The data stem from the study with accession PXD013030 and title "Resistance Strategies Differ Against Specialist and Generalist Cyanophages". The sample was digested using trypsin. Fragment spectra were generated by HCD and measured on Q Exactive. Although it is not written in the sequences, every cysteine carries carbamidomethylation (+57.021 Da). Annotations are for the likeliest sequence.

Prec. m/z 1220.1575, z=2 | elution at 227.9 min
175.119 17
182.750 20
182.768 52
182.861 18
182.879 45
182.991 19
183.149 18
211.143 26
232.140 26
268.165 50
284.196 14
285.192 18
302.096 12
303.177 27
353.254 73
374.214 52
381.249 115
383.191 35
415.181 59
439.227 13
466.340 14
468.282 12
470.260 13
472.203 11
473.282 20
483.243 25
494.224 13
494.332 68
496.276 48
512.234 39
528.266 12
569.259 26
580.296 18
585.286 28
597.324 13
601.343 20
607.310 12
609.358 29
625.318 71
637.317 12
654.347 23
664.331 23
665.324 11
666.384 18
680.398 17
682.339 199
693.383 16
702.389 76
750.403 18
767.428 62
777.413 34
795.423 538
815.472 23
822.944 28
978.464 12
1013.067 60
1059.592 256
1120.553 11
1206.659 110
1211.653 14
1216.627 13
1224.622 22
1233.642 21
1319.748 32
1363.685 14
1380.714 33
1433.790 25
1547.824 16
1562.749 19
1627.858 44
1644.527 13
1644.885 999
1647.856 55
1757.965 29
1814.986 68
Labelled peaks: y1 (175.119), int(PL-CO) (183.149), int(PL) (211.143), y2 (232.140), int(PLG) (268.165), int(LGI) (284.196), int(GED) (302.096), y3 (303.177), y4 (374.214), int(PLGI) (381.249), int(DPLG) (383.191), b4 (415.181), int(IPNN) (439.227), y5 (473.282), b5-H2O (494.224), b5 (512.234), a6 (597.324), y6 (601.343), b6-H2O (607.310), b6 (625.318), a7 (654.347), b7-H2O (664.331), b7 (682.339), y7 (702.389), a8 (767.428), b8-H2O (777.413), b8 (795.423), y8 (815.472), y15²⁺ (822.944), y19²⁺ (1013.067), y10 (1059.592), b11 (1120.553), y11 (1206.659), b12-NH3 (1216.627), b12 (1233.642), y12 (1319.748), b13-NH3 (1363.685), b13 (1380.714), y13 (1433.790), y14 (1547.824), y15-NH3 (1627.858), y15 (1644.885), y16 (1757.965), y17 (1814.986)
Candidates, best first:
1. IGEDPLGIPNNLFPFITQVAAGR, probability 99%
Modified residues: none
Molecular formula: C112H175N29O32
Theoretical neutral mass: 2438.2958 Da
Bonds covered: 18 of 22
Order taken from the database: I1-D4, P14-F15